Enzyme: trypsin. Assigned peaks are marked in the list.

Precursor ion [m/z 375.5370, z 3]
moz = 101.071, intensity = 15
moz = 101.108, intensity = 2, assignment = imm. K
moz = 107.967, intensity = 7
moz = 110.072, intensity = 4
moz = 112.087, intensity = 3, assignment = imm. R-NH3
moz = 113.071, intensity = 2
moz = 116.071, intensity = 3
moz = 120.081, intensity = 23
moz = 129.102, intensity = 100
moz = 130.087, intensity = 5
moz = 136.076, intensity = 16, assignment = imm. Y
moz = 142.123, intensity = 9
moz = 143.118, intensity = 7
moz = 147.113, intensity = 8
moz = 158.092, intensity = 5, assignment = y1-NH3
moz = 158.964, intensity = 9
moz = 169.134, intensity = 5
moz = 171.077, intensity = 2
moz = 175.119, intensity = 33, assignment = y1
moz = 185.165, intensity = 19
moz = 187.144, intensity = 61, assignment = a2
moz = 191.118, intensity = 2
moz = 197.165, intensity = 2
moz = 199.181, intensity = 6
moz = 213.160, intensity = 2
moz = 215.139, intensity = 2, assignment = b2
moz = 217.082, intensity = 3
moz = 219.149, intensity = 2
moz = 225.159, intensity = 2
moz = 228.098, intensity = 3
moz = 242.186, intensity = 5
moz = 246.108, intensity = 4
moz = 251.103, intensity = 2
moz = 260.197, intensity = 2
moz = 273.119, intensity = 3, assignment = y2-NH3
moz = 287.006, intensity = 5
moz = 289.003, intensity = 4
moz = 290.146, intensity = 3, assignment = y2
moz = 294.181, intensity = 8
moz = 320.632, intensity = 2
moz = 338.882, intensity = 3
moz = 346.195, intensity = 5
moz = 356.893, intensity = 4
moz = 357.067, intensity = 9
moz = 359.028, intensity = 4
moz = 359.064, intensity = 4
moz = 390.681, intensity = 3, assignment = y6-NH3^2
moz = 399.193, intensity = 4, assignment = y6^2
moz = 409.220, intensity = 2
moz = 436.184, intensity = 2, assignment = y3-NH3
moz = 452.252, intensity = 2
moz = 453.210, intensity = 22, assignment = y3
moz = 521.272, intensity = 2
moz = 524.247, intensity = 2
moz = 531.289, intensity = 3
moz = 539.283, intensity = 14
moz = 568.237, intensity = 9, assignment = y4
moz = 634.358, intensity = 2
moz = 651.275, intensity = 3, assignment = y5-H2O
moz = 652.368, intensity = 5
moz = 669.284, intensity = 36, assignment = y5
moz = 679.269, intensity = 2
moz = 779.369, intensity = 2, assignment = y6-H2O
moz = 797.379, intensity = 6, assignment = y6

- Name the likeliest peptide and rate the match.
  #1 TILKTDYDR: almost certain

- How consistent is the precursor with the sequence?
  The computed m/z is 375.5364; the error is therefore +1.6 ppm.

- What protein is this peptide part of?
  Major urinary protein (P02761), residues 110 to 118; number of other genes with the same peptide: 8.